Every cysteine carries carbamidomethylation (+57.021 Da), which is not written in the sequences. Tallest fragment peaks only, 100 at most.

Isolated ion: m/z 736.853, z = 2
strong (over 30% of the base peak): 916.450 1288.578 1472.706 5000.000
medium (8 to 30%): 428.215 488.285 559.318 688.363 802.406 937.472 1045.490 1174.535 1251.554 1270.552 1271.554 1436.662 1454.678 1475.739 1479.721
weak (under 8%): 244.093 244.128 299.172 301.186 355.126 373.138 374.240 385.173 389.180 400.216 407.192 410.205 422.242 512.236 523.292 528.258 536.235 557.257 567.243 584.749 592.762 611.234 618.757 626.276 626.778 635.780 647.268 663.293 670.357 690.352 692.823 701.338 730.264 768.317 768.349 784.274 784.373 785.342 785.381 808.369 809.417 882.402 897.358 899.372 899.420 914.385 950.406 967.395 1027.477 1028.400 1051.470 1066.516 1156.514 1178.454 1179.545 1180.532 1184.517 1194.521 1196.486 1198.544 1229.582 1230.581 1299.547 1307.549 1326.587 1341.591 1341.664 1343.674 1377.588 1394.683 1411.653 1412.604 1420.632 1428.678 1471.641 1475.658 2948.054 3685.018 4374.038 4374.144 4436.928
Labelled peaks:
y3 422.242
y4 523.292
y7 809.417
y8 937.472
y9 1066.516
y10 1229.582
b2 244.128
b3 407.192
b4 536.235
b8 950.406
b9 1051.470
b10 1198.544
b11 1326.587
b3-H2O 389.180
b5-NH3 647.268
b10-H2O 1180.532
precursor 1472.706
Proposed peptide: DKYEQANTTFQK - strong, 90%
Modifications: none; Molecular formula: C64H97N17O23; Theoretical neutral mass: 1471.6943 Da; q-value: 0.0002

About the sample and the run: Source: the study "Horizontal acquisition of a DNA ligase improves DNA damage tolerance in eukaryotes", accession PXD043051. Material from Adineta vaga was analysed. Conditions of this sample: material: whole animal soluble protein extract. Digestion enzyme: trypsin. Recorded on timsTOF Pro.